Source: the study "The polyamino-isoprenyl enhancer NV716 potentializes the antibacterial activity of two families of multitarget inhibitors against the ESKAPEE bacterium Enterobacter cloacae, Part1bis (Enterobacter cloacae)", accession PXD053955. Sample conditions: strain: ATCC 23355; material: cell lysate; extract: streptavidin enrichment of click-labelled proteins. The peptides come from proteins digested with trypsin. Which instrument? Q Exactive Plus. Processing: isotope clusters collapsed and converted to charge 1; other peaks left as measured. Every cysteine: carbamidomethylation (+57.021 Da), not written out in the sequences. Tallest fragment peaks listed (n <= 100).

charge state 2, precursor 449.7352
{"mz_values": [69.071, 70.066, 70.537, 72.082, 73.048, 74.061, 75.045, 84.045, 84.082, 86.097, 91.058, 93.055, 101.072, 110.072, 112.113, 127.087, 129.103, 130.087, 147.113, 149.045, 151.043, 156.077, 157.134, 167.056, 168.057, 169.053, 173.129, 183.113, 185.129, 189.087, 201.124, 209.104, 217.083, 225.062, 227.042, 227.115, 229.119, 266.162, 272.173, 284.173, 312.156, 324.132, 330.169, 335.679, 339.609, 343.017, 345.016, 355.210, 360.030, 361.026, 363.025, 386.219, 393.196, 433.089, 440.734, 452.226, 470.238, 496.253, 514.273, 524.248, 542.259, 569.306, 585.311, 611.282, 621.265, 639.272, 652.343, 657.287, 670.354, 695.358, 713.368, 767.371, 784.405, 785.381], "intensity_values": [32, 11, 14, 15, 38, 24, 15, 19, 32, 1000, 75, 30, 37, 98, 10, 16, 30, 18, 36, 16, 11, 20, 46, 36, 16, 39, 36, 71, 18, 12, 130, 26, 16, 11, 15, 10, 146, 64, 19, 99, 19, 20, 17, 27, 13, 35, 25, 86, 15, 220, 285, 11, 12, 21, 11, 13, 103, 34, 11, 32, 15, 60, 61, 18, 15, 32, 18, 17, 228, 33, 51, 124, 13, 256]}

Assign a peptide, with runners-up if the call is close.
1) IDTVDAHK [99%]

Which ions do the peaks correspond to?
y1	147.113
y2	284.173
y3	355.210
y4	470.238
y5	569.306
y6	670.354
y6++	335.679
y7	785.381
y7++	393.196
b2	229.119
b3	330.169
y1-H2O	129.103
y1-NH3	130.087
y2-H2O	266.162
y4-H2O	452.226
y6-H2O	652.343
y7-H2O	767.371
b3-H2O	312.156
a2	201.124
prec-H2O++	440.734
internal-DT-CO	189.087
internal-AH	209.104
internal-DT	217.083
internal-DAH	324.132
Imm-V	72.082
Imm-T	74.061
Imm-K-NH3	84.082
Imm-L/I	86.097
Imm-H	110.072

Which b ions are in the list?
b2 and b3.